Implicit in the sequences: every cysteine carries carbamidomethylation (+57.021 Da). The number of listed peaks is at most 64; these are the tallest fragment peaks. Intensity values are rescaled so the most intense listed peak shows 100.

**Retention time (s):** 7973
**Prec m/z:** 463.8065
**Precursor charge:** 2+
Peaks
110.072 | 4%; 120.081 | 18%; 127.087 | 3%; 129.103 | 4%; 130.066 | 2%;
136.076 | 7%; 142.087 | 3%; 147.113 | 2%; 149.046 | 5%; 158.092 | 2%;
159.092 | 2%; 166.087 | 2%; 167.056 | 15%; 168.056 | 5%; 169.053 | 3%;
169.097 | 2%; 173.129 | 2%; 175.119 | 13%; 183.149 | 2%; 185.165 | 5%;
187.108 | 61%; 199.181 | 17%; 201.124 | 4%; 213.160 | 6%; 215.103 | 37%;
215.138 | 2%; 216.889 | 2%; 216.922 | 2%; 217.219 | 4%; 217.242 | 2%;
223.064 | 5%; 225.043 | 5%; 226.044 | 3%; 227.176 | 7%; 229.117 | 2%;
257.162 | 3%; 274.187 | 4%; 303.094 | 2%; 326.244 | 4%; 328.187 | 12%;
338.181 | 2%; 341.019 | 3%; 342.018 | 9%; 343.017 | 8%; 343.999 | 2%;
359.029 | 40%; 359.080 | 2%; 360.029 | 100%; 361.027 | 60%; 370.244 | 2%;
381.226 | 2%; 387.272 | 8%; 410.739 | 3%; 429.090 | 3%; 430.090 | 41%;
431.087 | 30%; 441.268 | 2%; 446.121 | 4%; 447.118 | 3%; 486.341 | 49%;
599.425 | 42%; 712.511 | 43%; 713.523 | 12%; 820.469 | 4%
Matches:
1. DVLIVLVR, 99%
Calculated mass: 925.5961 Da; Precursor error: +2.6 ppm; Matched intensity: 37%; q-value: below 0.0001; Protein: Protein kinase C beta type (PRKCB, P05771); Location: 171-178; Observed mass: 925.598 Da
Peak labels: y1+ 175.12; y2+ 274.19; y3+ 387.27; y4+ 486.34; y5+ 599.43; y6+ 712.51; b2+ 215.10; b3+ 328.19; b4+ 441.27; y1-NH3+ 158.09; y2-NH3+ 257.16; y3-NH3+ 370.24; a2+ 187.11; internal-VLI 326.24

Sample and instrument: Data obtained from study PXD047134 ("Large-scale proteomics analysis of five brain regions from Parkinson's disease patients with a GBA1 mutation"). The sample material stems from Homo sapiens. Tissue lysed in 5% SDS, S-Trap digestion with trypsin, nanoUPLC C18 (T3 HSS) 150 min gradient, Q Exactive HFX, data-dependent acquisition Top20. Recorded for this sample: material: brain tissue; clinical group: idiopathic Parkinson's disease. Peptides were generated by digestion with trypsin. The method of fragmentation was HCD.